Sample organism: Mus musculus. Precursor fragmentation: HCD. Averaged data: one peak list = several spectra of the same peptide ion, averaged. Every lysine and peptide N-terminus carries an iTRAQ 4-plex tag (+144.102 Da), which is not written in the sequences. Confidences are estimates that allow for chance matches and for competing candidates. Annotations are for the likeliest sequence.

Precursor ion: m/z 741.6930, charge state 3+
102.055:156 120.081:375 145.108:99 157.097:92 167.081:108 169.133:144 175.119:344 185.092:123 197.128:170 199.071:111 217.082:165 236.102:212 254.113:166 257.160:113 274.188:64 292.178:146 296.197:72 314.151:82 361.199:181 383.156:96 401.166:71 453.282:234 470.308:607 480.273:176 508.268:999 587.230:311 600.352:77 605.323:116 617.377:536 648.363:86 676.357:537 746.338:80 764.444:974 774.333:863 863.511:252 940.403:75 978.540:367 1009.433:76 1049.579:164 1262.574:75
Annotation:
- b3-H3PO4, 508.268
- y6, 764.444
- b5, 774.333
- y4, 470.308
- b5-H3PO4, 676.357
- y5, 617.377
- immonium F, 120.081
- y8, 978.540
- y1, 175.119
- int. PSSEAD, 587.230
- y7, 863.511
- y4-NH3, 453.282
- b2-H3PO4, 361.199
- int. PV, 197.128
- int. SE, 217.082
- y9, 1049.579
- immonium E, 102.055
- b1, 292.178
- int. PV-CO, 169.133
- int. PS, 185.092
- b4-H3PO4, 605.323
- y2-NH3, 257.160
- int. SE-H2O, 199.071
- int. PS-H2O, 167.081
- whole tag, 145.108
- int. PS-CO, 157.097
- a5, 746.338
- y5-NH3, 600.352
- b7-H2O, 940.403
- b11-H3PO4, 1262.574
- int. PVV, 296.197
- int. PSSE, 401.166
- y2, 274.188
Ranked matches:
1. FS(+79.97)FPAPSSEADVFFPVVR | 99%
Mods: phosphorylation on S2
Formula: C100[13C]3H148N22[15N]O30P
Calculated monoisotopic mass: 2222.0571 Da
Residues the ladder does not order: S2-A5, P6-E9, P15-V16